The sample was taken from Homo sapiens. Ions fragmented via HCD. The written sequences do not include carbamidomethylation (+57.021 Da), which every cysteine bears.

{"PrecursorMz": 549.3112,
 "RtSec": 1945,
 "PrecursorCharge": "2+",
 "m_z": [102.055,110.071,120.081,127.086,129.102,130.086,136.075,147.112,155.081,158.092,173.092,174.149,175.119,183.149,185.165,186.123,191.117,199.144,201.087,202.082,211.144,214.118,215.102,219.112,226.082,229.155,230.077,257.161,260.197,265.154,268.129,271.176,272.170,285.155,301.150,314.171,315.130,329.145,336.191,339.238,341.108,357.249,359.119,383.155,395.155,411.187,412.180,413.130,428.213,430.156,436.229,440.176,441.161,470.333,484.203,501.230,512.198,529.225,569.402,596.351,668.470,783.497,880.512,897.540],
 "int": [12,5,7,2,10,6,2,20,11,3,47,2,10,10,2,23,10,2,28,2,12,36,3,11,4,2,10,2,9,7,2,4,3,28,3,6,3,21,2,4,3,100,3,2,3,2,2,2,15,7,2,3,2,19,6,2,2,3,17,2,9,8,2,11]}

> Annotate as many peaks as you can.
357.249 = y3; 173.092 = a2; 201.087 = b2; 329.145 = internal NDV; 147.112 = y1; 470.333 = y4; 569.402 = y5; 428.213 = internal NDVV; 211.144 = internal IP; 102.055 = imm. E; 897.540 = y8; 183.149 = internal IP-CO; 129.102 = y1-H2O; 230.077 = internal ND; 668.470 = y6; 260.197 = y2; 783.497 = y7; 430.156 = b4; 130.086 = y1-NH3; 314.171 = internal DVV; 339.238 = y3-H2O; 215.102 = internal DV; 315.130 = b3; 529.225 = b5; 341.108 = internal END-H2O; 359.119 = internal END; 199.144 = internal VV; 512.198 = b5-NH3; 501.230 = a5; 880.512 = y8-NH3; 202.082 = internal ND-CO; 413.130 = b4-NH3

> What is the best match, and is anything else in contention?
1. AENDVVIPLK	0.99

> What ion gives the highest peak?
m/z: 357.249 | Ion: y3 | Description: the last 3 residues (PLK), charge 1+

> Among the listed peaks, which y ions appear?
y1, y2, y3, y4, y5, y6, y7 and y8.

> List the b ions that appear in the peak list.
b2, b3, b4 and b5.

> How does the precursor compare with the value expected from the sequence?
From the calculated m/z, 549.3137, an error of -4.5 ppm follows.